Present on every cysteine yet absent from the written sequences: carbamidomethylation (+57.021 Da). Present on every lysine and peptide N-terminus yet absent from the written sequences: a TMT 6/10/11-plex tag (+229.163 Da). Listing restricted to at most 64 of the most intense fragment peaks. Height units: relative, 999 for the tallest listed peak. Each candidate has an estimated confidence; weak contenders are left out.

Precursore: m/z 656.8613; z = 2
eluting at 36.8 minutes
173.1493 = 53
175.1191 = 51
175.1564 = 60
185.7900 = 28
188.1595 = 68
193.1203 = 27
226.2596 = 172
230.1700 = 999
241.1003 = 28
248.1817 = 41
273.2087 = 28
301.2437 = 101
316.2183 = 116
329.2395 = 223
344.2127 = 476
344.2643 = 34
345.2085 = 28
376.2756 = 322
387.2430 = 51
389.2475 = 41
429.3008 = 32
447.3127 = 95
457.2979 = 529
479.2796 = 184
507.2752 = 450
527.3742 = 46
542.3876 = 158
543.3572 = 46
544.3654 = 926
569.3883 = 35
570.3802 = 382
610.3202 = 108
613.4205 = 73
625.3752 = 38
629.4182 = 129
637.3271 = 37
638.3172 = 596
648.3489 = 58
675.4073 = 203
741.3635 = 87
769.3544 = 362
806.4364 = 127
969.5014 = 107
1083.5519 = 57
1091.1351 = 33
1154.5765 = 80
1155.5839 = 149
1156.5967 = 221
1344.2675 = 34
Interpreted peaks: 376.28: y(1) | 447.31: y(2) | 544.37: y(3) | 675.41: y(4) | 969.50: y(6) | 344.21: b(1) | 507.28: b(2) | 638.32: b(3) | 769.35: b(4) | 429.30: y(2)-H2O | 316.22: a(1) | 479.28: a(2) | 610.32: a(3) | 741.36: a(4) | 648.35: precursor-NH3++ | 230.17: intact tag
Putative peptide: NYMMPAK
Chance of being right: 99%
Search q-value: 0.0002
Protein: Leucine--tRNA ligase, cytoplasmic (LARS1, Q9P2J5)
Organism: Homo sapiens

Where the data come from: Sampled organism(s): Homo sapiens. Experimental condition: strain: SaOS-2; material: osteosarcoma cells; tmt mix: MST4 overexpression and empty vector control, three replicates each. Protease: trypsin. The peptide ions were fragmented by HCD; the mass spectrometer was Orbitrap Fusion.